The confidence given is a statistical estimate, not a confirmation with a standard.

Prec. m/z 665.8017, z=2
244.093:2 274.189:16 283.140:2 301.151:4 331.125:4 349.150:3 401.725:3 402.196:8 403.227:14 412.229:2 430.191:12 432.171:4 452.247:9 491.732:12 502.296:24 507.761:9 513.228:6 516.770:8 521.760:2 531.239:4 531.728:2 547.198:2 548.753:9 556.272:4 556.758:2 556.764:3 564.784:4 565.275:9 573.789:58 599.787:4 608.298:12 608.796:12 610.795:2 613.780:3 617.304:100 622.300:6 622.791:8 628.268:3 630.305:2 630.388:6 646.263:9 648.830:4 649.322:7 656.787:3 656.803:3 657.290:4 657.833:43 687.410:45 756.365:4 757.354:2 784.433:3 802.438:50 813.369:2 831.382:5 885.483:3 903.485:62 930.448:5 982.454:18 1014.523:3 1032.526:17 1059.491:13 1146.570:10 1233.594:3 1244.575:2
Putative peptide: SFNPESEQHQK
Posterior probability: 0.90
Modified residues: none | Monoisotopic mass: 1329.5949 Da | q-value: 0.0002 | Precursor neutral mass: 1329.589 Da
Fragment matches: y8 at 982.454, y8^2 at 491.732, y9^2 at 548.753, precursor-NH3^2 at 657.290, y6 at 756.365, precursor-H2O^2 at 656.803, y10-NH3^2 at 613.780, b3 at 349.150, y3 at 412.229

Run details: The biological material was derived from Flavobacterium sp. F52. Conditions of this sample: material: whole cells; medium: minimal A medium with glucose. Protease: trypsin. Acquired on Orbitrap Fusion.